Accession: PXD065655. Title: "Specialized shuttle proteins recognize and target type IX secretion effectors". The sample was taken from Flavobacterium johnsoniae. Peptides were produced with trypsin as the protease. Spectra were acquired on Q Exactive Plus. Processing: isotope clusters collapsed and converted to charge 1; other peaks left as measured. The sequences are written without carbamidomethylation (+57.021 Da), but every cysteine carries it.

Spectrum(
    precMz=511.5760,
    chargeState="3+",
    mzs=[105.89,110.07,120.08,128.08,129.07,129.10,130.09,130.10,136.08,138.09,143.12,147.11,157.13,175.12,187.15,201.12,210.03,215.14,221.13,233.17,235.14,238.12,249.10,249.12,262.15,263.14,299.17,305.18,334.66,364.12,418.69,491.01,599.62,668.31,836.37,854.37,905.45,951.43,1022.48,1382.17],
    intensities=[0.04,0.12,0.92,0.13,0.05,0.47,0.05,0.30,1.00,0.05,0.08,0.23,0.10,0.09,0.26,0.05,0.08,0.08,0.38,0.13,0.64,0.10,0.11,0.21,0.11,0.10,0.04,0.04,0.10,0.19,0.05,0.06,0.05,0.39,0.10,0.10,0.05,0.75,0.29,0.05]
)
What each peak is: 175.12 y1 +R, 262.15 y2 +S, 668.31 y6, 334.66 y6^2, 854.37 y8 +S[Formyl]A, 951.43 y9 +P, 1022.48 y10 +A, 263.14 b2 +YV, 836.37 y8-H2O, 418.69 y8-H2O^2, 235.14 a2, 201.12 internal-VT, 221.13 internal-TF-CO, 249.12 internal-TF, 110.07 imm(H), 120.08 imm(F), 136.08 imm(Y)
Top hit: YVTFAPS[Formyl]APGHDSR
Probability: 0.85
Not ruled out: other (confidence 0.15)
Monoisotopic mass: 1531.7056 Da
Precursor mass error: +0.4 ppm
Explained intensity: 66%
Backbone bonds with an ion: 7 of 13
Protein match: Cell envelope biogenesis protein OmpA (BKM63_04650, A0A1J7CPQ2)
Position in protein: 97-110
Organism: Flavobacterium johnsoniae